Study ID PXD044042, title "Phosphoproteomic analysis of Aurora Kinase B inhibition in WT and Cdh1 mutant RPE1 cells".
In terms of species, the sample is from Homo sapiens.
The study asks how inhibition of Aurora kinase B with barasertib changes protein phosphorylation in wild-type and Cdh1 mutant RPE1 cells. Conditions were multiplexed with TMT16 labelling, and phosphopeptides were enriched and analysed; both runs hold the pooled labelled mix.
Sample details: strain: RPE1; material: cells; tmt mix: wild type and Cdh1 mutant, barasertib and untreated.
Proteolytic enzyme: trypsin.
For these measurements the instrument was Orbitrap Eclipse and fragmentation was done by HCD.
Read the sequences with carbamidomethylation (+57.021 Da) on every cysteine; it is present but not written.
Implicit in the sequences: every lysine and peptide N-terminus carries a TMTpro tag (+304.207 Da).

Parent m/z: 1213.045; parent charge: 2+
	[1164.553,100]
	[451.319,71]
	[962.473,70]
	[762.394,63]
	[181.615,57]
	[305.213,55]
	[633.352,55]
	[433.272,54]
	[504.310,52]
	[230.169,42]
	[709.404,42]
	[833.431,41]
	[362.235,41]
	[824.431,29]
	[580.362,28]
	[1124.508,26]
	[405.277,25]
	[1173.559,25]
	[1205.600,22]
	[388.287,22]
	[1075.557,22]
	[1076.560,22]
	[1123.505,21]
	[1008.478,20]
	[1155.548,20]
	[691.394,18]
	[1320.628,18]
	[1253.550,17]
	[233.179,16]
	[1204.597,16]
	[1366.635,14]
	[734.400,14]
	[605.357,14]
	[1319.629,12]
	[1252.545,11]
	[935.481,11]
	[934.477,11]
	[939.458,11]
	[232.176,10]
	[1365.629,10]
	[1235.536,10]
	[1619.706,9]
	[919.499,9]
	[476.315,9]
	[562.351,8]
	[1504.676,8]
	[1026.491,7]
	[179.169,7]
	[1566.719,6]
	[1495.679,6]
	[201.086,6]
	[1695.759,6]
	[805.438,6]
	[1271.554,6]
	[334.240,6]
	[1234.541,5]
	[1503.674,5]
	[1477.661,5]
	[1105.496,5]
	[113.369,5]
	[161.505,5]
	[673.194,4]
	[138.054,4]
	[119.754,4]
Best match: GAAEEAELEDS(+79.97)DDEEK
Certainty: near certain
PTMs: phosphorylation on S11 | Chemical formula: C84[13C]14H156N19[15N]4O45P | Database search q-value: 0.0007 | From protein: Tuftelin-interacting protein 11 (TFIP11, Q9UBB9) | Protein's organism: Homo sapiens | Measured neutral mass: 2424.075 Da | Order not shown by the fragments: none
Explained peaks: 201.09 AE internal | 305.21 tag ion | 334.24 a1 | 362.24 b1 | 405.28 a2 | 433.27 b2 | 451.32 y1 | 476.32 a3 | 504.31 b3 | 562.35 y2-H2O | 580.36 y2 | 605.36 a4 | 633.35 b4 | 691.39 y3-H2O | 709.40 y3 | 734.40 a5 | 762.39 b5 | 805.44 a6 | 824.43 y4 | 833.43 b6 | 934.48 a7 | 935.48 a7 M+1 | 939.46 y5 | 962.47 b7 | 1008.48 y6-H3PO4 | 1075.56 b8 | 1076.56 b8 M+1 | 1123.51 y7-H3PO4 | 1124.51 y7-H3PO4 M+1 | 1204.60 b9 | 1205.60 b9 M+1 | 1252.55 y8-H3PO4 | 1253.55 y8-H3PO4 M+1 | 1319.63 b10 | 1320.63 b10 M+1 | 1365.63 y9-H3PO4 | 1366.64 y9-H3PO4 M+1 | 1503.67 b12-H3PO4 | 1504.68 b12-H3PO4 M+1